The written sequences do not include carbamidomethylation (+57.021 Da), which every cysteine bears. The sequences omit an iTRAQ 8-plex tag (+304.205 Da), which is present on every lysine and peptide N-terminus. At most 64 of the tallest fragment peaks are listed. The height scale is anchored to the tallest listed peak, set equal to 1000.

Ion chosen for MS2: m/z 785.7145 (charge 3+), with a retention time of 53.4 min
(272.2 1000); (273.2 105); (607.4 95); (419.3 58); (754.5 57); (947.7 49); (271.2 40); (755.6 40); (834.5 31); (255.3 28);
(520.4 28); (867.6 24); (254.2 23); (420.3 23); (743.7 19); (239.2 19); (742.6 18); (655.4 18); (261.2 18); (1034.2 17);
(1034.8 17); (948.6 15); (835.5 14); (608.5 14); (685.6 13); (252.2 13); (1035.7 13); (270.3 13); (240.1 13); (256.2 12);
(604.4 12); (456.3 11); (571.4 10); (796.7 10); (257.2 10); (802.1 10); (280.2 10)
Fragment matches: 272.2 is y2+ +PR; 419.3 is y3+ +F; 520.4 is y4+ +T; 607.4 is y5+ +S; 754.5 is y6+ +F; 867.6 is y7+ +L; 420.3 is b1+ +D; 834.5 is b5+; 947.7 is b6+ +L; 254.2 is y2-H2O+; 255.3 is y2-NH3+; 608.5 is y5+ 13C; 835.5 is b5+ 13C; 948.6 is b6+ 13C
Leading candidate: DLDDALSM(ox)CFLFSTFPR (prob. 0.99)
Monoisotopic mass: 2354.1230 Da
Intensity explained: 76%
Bond coverage: 9 of 16
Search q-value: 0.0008

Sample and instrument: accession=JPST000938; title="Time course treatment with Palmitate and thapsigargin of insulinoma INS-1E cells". Species of origin: Rattus rattus. Sample conditions: material: INS-1E insulinoma cells; strain: INS-1E. The enzyme used for digestion was trypsin. Spectra from LTQ Orbitrap Velos, fragmentation method CID. Fragment tolerance: 0.5 m/z.